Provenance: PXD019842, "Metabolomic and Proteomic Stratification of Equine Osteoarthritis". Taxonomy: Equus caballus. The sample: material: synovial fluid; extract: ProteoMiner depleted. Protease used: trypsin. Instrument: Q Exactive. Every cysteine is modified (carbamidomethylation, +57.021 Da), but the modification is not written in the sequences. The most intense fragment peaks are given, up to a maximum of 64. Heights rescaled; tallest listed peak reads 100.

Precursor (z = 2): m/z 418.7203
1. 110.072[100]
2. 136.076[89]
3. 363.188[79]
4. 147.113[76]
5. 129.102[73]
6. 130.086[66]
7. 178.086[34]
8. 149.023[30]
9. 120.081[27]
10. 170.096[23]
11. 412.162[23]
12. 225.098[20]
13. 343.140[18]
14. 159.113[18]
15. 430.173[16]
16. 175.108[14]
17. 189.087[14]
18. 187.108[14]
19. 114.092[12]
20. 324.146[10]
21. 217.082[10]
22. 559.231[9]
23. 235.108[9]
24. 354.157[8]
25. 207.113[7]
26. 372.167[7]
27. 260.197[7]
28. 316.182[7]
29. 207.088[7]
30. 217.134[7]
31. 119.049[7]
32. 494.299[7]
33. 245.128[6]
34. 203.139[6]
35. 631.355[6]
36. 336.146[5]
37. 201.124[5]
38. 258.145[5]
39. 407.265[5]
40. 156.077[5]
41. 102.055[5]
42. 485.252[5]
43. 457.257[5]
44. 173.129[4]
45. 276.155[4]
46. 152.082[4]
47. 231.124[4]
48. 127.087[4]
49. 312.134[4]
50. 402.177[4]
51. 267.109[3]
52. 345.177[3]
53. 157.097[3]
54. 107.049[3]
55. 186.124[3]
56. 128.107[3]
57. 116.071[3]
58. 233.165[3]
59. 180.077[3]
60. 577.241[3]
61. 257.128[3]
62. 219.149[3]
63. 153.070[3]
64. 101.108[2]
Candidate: MPNSFLK (prob. 90%)
Modifications: none; Formula: C38H61N9O10S; Precursor error: -0.2 ppm; Explained intensity: 34%; Bonds covered: 4 of 6; Protein: Ryanodine receptor 3 (RYR3, A0A5F5Q173); Protein positions: 1503-1509; Taxon: Equus caballus; Measured neutral mass: 835.426 Da; Order not shown by the fragments: M1-N3
Fragment matches: 147.113 y1 | 129.102 y1-H2O | 130.086 y1-NH3 | 120.081 Imm-F | 412.162 b4-H2O | 343.140 b3 | 430.173 b4 | 559.231 b5-H2O | 260.197 y2 | 494.299 y4 | 407.265 y3 | 402.177 a4 | 577.241 b5 | 101.108 Imm-K